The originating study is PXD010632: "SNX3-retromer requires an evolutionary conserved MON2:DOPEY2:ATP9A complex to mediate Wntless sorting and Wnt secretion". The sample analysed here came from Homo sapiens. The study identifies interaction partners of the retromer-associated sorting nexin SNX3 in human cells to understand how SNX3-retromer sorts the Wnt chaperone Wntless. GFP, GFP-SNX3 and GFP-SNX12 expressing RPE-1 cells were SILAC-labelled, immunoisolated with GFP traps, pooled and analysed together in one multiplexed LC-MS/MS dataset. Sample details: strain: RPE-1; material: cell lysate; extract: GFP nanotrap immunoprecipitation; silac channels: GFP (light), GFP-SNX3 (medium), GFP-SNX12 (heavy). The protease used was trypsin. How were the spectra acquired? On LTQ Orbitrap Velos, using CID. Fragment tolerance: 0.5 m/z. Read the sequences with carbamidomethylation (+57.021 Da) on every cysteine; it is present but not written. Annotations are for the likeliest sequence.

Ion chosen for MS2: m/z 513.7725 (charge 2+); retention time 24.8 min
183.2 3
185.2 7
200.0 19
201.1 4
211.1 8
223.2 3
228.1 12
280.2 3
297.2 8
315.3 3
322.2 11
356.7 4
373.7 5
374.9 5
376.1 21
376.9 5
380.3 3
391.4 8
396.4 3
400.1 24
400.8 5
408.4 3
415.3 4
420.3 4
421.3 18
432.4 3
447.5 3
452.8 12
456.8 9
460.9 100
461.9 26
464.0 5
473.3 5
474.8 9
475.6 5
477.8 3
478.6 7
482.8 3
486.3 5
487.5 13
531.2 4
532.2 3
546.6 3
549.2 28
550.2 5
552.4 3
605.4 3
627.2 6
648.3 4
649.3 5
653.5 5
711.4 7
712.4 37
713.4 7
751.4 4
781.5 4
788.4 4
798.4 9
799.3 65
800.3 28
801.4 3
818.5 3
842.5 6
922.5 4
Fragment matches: 185.2 y1+ +R[+10.0083]; 322.2 y2+ +H; 421.3 y3+ +V; 549.2 y4+ +Q; 712.4 y5+ +Y; 799.3 y6+ +S; 400.1 y6++; 456.8 y7++ +L; 228.1 b2+ +NL; 315.3 b3+ +S; 842.5 b7+; 781.5 y6-H2O+; 391.4 y6-H2O++; 211.1 b2-NH3+; 297.2 b3-H2O+; 200.0 a2+; 550.2 y4+ 13C; 713.4 y5+ 13C; 800.3 y6+ 13C
Potential peptides:
- NLSYQVHR[+10.0083] (confident)
Modifications: a heavy SILAC label on R8 | Elemental formula: C38[13C]6H69N11[15N]4O13 | Calculated monoisotopic mass: 1025.5282 Da | Precursor error: +2.2 ppm | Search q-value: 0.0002 | Source protein: Catenin delta-1 (CTNND1, O60716) | Protein positions: 585-592 | Taxon: Homo sapiens